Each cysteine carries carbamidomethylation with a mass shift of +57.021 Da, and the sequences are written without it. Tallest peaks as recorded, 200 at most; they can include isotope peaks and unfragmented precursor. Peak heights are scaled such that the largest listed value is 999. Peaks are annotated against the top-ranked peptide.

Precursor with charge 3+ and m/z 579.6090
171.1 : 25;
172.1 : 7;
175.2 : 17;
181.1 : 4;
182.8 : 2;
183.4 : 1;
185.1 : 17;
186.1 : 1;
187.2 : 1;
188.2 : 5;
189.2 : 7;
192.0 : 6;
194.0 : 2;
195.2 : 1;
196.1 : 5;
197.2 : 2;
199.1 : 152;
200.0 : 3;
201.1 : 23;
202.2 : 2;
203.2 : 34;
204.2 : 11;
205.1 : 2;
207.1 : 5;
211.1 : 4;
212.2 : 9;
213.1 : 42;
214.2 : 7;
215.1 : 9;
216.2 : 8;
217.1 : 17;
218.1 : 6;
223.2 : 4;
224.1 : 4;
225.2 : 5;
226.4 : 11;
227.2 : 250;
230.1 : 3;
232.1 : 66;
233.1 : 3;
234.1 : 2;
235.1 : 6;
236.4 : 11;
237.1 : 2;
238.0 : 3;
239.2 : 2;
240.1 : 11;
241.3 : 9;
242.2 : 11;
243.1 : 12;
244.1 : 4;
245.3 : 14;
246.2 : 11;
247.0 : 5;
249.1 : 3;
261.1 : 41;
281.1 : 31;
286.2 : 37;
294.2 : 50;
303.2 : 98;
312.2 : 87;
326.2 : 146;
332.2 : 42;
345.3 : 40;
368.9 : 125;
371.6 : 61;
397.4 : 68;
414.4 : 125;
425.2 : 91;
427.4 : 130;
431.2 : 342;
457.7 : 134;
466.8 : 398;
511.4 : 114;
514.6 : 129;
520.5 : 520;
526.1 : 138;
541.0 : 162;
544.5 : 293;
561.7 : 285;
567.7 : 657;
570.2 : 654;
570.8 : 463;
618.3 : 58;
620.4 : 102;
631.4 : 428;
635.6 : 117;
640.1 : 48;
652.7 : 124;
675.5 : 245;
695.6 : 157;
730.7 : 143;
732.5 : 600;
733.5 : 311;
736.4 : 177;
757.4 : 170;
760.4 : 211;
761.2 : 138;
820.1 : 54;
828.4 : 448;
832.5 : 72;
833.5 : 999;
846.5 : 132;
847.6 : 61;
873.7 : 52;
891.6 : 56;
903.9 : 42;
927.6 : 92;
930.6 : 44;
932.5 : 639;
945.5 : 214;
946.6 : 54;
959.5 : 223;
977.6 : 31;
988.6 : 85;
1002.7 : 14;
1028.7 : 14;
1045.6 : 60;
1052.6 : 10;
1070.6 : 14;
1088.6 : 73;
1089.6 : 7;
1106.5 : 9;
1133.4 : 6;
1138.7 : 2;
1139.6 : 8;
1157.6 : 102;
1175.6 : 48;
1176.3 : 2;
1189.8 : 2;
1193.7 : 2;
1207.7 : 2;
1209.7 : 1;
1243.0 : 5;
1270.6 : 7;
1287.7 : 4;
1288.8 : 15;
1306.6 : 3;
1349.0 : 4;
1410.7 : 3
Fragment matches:
b8-18: 828.4
y5: 631.4
y3: 431.2
y4: 544.5
b9-18: 959.5
y8-17: 945.5
y6: 760.4
b7-18: 757.4
b2-18: 199.1
y13^2+: 761.2
b8: 846.5
y11^2+: 652.7
y2: 303.2
b10-18: 1088.6
y10^3+: 397.4
b8 13C: 847.6
y7: 891.6
y8-17 13C: 946.6
b11-18: 1175.6
b3: 332.2
y2-17: 286.2
b9: 977.6
b10-18 13C: 1089.6
Shortlist:
1. ESDTDKVAMESLQQR - 0.99
PTMs: none
Elemental formula: C69H117N21O29S
Calculated monoisotopic mass: 1735.8047 Da
Matched intensity: 26%
Bonds covered: 10 of 14
Order taken from the database: E1-S2, K6-A8, Q14-R15

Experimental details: The sample was taken from Staphylococcus aureus subsp. aureus str. Newman. The sample: strain: Newman; material: cells; medium: chemically defined medium without methionine; treatment: methionine addition after methionine deprivation; dose: 10 mM methionine. The digesting enzyme was trypsin. Low-resolution MS/MS; allow 0.5 m/z on fragment masses.